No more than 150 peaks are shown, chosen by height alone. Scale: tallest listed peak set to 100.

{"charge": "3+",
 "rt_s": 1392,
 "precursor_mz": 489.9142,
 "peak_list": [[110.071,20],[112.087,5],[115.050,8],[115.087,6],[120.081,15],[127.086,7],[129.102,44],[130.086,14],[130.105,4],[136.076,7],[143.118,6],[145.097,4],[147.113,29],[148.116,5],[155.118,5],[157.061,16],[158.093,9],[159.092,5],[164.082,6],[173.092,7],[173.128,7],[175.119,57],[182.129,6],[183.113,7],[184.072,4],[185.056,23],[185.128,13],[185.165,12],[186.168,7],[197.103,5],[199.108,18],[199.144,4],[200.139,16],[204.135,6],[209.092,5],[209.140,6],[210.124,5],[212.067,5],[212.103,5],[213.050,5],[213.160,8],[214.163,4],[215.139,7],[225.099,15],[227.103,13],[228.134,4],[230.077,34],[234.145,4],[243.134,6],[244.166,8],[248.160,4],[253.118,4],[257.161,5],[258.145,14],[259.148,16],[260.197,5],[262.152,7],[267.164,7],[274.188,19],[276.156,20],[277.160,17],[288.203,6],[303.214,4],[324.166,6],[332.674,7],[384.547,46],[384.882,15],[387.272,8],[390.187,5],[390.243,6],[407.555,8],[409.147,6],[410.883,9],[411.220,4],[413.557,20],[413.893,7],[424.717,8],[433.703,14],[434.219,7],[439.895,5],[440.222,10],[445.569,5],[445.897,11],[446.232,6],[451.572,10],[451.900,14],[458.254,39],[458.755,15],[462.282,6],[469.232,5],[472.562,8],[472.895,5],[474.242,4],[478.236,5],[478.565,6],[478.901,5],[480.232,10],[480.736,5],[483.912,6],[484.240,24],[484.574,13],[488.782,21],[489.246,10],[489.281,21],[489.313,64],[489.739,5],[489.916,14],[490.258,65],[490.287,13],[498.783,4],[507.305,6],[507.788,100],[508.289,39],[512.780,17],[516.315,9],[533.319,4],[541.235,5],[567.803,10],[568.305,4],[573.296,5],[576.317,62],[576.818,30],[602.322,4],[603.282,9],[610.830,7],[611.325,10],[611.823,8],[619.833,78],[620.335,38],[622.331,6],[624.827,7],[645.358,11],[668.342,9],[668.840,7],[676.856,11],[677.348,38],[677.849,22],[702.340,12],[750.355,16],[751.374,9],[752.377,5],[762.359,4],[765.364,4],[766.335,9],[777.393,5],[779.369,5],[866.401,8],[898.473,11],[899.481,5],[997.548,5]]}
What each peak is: {"175.119": "y1", "288.203": "y2", "387.272": "y3", "516.315": "y4", "645.358": "y5", "458.254": "y7++", "507.788": "y8++", "576.317": "y9++", "384.547": "y9+++", "619.833": "y10++", "413.557": "y10+++", "677.348": "y11++", "451.900": "y11+++", "230.077": "b2", "541.235": "b9++", "158.093": "y1-NH3", "898.473": "y7-NH3", "997.548": "y8-NH3", "498.783": "y8-H2O++", "567.803": "y9-NH3++", "610.830": "y10-H2O++", "611.325": "y10-NH3++", "668.342": "y11-H2O++", "212.067": "b2-H2O", "213.050": "b2-NH3", "483.912": "parent-H2O+++", "484.240": "parent-NH3+++", "489.916": "parent+++", "185.165": "int. VI-CO", "197.103": "int. SH-CO", "213.160": "int. VI", "225.099": "int. SH", "324.166": "int. SHV", "110.071": "immonium H", "112.087": "immonium R-NH3", "384.882": "y9+++ M+1", "413.893": "y10+++ M+1", "458.755": "y7++ M+1", "484.574": "parent-NH3+++ M+1", "508.289": "y8++ M+1", "568.305": "y9-NH3++ M+1", "576.818": "y9++ M+1", "611.823": "y10-NH3++ M+1", "620.335": "y10++ M+1", "668.840": "y11-H2O++ M+1", "677.849": "y11++ M+1", "899.481": "y7-NH3 M+1"}
Suggested sequence: NN[Deamidated]SHVNREEVIR, 70%; alternatively N[Deamidated]NSHVNREEVIR, 30%
Observed mass: 1466.721 Da

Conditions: Sample: Homo sapiens. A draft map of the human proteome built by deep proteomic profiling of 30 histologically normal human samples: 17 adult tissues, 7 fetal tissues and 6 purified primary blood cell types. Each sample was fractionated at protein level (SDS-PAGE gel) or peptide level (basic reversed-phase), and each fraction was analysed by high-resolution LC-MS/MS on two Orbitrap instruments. The sample: clinical group: histologically normal; time: adult; material: natural killer cells; extract: SDS-PAGE gel protein fractionation; method: gel fractionation, LTQ Orbitrap Elite; fraction: 14. The digestion used trypsin. Acquired with HCD fragmentation.